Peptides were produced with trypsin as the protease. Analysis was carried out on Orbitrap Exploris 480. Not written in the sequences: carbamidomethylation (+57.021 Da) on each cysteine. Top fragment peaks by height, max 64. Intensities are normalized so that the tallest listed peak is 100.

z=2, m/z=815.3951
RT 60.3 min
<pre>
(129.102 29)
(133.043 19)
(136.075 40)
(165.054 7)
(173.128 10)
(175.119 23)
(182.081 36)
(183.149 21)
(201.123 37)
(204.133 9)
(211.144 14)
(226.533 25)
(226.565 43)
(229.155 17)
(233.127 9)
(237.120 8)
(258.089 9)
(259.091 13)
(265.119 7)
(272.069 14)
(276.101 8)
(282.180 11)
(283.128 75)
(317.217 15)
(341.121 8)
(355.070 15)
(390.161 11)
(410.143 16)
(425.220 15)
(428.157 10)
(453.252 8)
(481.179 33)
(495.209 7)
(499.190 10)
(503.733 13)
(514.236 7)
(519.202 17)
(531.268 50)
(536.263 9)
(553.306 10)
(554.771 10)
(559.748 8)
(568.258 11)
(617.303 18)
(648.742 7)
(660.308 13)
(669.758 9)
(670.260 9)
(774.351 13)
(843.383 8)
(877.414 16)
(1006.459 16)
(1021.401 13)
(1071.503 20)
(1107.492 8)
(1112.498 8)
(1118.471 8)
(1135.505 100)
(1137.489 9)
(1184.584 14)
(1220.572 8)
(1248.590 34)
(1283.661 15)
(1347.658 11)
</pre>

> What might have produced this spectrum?
KVQNM[Oxidation]PYEEIVTY
Reliability: 99%

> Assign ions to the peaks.
182.081 is y1, 283.128 is y2, 617.303 is b5, 877.414 is b7, 1006.459 is b8, 503.733 is b8++, 1135.505 is b9, 568.258 is b9++, 1248.590 is b10, 1347.658 is b11, 265.119 is y2-H2O, 211.144 is b2-NH3, 453.252 is b4-NH3, 553.306 is b5-CH4SO, 1071.503 is b9-CH4SO, 1118.471 is b9-NH3, 559.748 is b9-NH3++, 1184.584 is b10-CH4SO, 1283.661 is b11-CH4SO, 519.202 is int. PYEE, 136.075 is immonium Y

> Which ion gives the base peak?
At m/z 1135.505 the ion is b9, which denotes the first 9 residues (KVQNMPYEE), charge 1+.